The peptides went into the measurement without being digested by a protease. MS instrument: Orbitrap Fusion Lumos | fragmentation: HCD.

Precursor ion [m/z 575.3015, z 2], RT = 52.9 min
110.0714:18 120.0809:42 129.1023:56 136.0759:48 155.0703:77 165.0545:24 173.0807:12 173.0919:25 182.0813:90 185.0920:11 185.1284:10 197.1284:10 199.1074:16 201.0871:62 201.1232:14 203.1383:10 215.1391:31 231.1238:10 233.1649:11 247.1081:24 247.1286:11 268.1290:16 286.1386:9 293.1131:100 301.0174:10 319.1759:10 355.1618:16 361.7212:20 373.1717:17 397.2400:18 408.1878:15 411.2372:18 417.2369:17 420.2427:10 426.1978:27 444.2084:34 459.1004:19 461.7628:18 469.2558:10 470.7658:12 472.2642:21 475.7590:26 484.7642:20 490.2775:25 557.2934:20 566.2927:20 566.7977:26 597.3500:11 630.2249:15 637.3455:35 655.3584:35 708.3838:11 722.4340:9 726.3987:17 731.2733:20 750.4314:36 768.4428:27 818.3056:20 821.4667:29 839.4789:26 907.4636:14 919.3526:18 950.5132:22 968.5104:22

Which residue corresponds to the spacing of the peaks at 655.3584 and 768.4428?
The difference is 113.0844, which corresponds to leucine or isoleucine (L/I), residue mass 113.0841.

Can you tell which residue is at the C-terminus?
Y, tyrosine.

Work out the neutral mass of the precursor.
In daltons, 1148.588, from (m/z − 1.00728) × 2.

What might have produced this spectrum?
HFLKELAEY - 99%

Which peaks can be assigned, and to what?
110.0714: imm(H) | 120.0809: imm(F) | 136.0759: imm(Y) | 173.0919: internal AE-CO | 182.0813: y1 | 185.1284: internal LA | 201.0871: internal AE | 293.1131: y2-H2O | 319.1759: b5-H2O++ | 411.2372: b7-H2O++ | 420.2427: b7++ | 475.7590: b8-H2O++ | 484.7642: b8++ | 566.2927: parent-H2O++ | 566.7977: parent-H2O++ iso1 | 637.3455: b5-H2O | 655.3584: b5 | 750.4314: b6-H2O | 768.4428: b6 | 821.4667: b7-H2O | 839.4789: b7 | 950.5132: b8-H2O

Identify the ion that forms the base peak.
The peak at m/z 293.1131 belongs to y2-H2O, i.e. the last 2 residues (EY), charge 1+ after loss of water.